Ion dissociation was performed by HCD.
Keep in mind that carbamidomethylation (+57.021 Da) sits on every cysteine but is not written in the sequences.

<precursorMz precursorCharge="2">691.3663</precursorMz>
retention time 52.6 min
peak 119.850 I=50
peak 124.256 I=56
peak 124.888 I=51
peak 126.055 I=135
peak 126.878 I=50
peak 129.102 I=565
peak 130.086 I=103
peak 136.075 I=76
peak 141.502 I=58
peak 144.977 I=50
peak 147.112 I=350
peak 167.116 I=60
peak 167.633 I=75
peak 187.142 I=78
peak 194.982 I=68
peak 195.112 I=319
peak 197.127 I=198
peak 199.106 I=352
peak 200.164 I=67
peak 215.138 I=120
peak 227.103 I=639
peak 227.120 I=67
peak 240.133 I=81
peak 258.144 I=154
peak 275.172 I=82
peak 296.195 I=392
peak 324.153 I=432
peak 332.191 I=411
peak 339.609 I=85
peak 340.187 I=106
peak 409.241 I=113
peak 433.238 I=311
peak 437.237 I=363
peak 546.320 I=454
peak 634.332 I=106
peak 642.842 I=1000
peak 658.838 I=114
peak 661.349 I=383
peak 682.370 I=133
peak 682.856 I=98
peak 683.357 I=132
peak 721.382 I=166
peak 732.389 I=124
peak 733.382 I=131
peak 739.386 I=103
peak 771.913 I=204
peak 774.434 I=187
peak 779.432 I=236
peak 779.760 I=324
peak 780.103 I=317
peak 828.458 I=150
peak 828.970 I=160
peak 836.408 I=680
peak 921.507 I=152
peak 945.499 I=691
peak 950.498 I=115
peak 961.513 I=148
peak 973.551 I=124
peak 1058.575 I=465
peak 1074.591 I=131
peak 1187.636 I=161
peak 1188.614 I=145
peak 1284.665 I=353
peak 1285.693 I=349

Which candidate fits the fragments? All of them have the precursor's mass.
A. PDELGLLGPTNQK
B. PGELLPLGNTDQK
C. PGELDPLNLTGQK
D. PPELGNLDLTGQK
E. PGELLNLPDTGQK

D
For the b and y ions, the match counts are 4 for A, 4 for B, 8 for C, 17 for D and 6 for E.

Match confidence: almost certain
Fragment matches:
129.102  y1-H2O
130.086  y1-NH3
147.112  y1
167.116  a2
187.142  int. LT-CO
195.112  b2
197.127  int. LT-H2O
199.106  int. PE-CO
215.138  int. LT
227.103  int. PE
258.144  y2-NH3
275.172  y2
324.153  b3
332.191  y3
340.187  int. PEL
409.241  a4
433.238  y4
437.237  b4
546.320  y5
634.332  y12-NH3^2
642.842  y12^2
661.349  y6
682.370  precursor-H2O^2
682.856  precursor-NH3^2
683.357  precursor-NH3^2 iso1
721.382  b7
774.434  y7
836.408  b8
945.499  y9
1058.575  y10
1187.636  y11
1284.665  y12